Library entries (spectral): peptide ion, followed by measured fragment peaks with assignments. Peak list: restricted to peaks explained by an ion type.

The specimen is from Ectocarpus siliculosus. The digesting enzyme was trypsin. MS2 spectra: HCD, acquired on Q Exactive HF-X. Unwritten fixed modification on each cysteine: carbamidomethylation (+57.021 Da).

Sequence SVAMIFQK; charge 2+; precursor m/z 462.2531
72.081 = 120 immonium V
84.081 = 76 immonium K-NH3
86.097 = 210 immonium L/I
120.081 = 95 immonium F
129.102 = 115 y1-H2O+
130.086 = 47 y1-NH3+
147.113 = 86 y1+
159.113 = 999 a2+
175.090 = 46 int AM-CO
187.108 = 265 b2+
203.085 = 97 int AM
257.161 = 47 y2-H2O+
258.144 = 140 b3+
275.171 = 143 y2+
276.133 = 58 int FQ
316.169 = 86 int AMI
422.239 = 104 y3+
535.323 = 58 y4+
737.401 = 84 y6+
Probability correct: 99%

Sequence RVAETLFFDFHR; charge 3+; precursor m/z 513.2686
120.081 = 999 b2-NH3++
175.119 = 159 y1+
456.255 = 120 b4+
459.246 = 235 y3+
539.293 = 110 b5-H2O+
557.306 = 307 b5+
574.273 = 234 y4+
642.391 = 153 a6+
670.387 = 304 b6+
721.341 = 294 y5+
817.456 = 89 b7+
868.408 = 155 y6+
Probability correct: 99%

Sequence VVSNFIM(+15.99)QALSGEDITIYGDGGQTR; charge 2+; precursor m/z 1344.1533
349.151 = 137 int SNF
448.219 = 99 int VSNF
460.222 = 99 int IM(+15.99)QA
462.232 = 99 int SNFI
518.271 = 632 y5+
547.289 = 212 b5+
690.317 = 624 y7+
853.381 = 999 y8+
918.431 = 85 b8-NH3+
935.455 = 85 b8+
966.463 = 292 y9+
989.473 = 112 b9-NH3+
1006.499 = 211 b9+
1067.514 = 558 y10+
1180.594 = 221 y11+
1295.627 = 302 y12+
1335.625 = 88 p-NH3++
1424.646 = 124 y13+
1481.692 = 661 y14+
1568.720 = 880 y15+
1681.803 = 554 y16+
1752.849 = 362 y17+
1963.934 = 171 y19-CH4SO+
2027.937 = 293 y19+
2140.987 = 85 y20+
Probability correct: 99%

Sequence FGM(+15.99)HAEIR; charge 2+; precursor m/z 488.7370
86.097 = 665 immonium L/I
110.072 = 344 immonium H
120.081 = 776 immonium F
175.119 = 999 y1+
205.097 = 230 b2+
288.203 = 463 y2+
313.175 = 609 y5++
354.692 = 262 y6-CH4SO++
383.204 = 468 y7-CH4SO++
386.694 = 220 y6++
415.205 = 327 y7++
456.739 = 910 p-CH4SO++
625.348 = 362 y5+
Probability correct: 99%